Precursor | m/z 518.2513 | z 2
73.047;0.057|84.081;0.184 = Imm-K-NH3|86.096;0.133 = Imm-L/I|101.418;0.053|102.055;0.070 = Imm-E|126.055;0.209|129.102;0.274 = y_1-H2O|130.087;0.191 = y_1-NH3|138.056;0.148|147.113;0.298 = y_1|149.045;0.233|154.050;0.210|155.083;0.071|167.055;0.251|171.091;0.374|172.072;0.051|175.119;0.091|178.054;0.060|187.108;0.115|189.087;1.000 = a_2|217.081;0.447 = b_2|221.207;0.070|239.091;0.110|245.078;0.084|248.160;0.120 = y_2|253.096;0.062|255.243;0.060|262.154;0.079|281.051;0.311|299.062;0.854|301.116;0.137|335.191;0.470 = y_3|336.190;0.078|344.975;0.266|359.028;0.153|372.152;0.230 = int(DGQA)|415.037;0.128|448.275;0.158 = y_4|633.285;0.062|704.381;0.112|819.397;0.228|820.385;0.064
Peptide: SEDGQAISTK
Conf.: 0.99
Mods: none; Molecular formula: C41H70N12O19; Explained intensity: 43%; Bond coverage: 5 of 9; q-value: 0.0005; Species: Streptococcus pneumoniae; Neutral mass: 1034.488 Da

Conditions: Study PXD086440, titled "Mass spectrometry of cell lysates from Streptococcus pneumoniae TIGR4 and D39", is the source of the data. Species in the dataset: Streptococcus pneumoniae TIGR4 and Streptococcus pneumoniae D39. The proteins underwent trypsin digestion. MS used: Q Exactive HF.